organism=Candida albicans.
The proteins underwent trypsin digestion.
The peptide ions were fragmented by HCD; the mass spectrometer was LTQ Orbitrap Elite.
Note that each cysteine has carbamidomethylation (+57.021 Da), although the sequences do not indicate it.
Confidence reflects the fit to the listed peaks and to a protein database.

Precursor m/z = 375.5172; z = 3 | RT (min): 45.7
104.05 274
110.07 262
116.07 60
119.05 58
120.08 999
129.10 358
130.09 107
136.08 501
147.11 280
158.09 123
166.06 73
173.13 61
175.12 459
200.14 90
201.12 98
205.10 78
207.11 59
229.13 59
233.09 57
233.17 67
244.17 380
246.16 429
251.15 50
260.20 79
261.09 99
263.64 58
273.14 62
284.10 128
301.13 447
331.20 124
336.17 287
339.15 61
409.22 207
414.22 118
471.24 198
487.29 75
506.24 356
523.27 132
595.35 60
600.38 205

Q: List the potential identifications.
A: YHLGMNYAR
Estimated confidence: 0.99

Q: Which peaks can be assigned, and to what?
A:
104.05  immonium M
110.07  immonium H
136.08  immonium Y
158.09  y1-NH3
175.12  y1
229.13  y2-NH3
246.16  y2
251.15  internal-HL
273.14  a2
301.13  b2
409.22  y3
414.22  b3
471.24  b4
506.24  y4-NH3
523.27  y4

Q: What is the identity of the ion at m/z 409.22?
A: The peak at m/z 409.22 is assigned to y3, which represents the last 3 residues (YAR), charge 1+.

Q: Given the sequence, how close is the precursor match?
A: With a calculated m/z of 375.5150, the error comes to +5.7 ppm.